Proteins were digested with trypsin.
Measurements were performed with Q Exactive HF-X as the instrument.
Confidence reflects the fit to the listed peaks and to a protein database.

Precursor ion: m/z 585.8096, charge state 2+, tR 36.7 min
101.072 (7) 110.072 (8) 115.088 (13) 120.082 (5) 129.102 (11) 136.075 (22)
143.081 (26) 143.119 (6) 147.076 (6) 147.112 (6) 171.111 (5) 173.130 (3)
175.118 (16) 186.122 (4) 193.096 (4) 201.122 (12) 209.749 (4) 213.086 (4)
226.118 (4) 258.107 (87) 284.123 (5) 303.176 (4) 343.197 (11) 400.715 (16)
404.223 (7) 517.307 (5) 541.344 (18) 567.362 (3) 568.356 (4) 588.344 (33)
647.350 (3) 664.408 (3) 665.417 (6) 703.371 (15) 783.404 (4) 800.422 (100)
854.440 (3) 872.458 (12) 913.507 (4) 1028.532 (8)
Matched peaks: a2 = 115.09, b2 = 143.08, y1 = 175.12, internal PD = 213.09, b3 = 258.11, internal PDA = 284.12, y2 = 303.18, internal LTQ = 343.20, y7++ = 400.72, y3 = 404.22, y4 = 517.31, y5 = 588.34, y6 = 703.37, y7 = 800.42, y8 = 913.51, y9 = 1028.53
Proposed sequence: AADLPDALTQR, secure
Chemical formula: C49H83N15O18
Monoisotopic mass: 1169.6041 Da
Precursor mass error: +0.5 ppm
Bond coverage: 9 of 10
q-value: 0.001
Order not shown by the fragments: none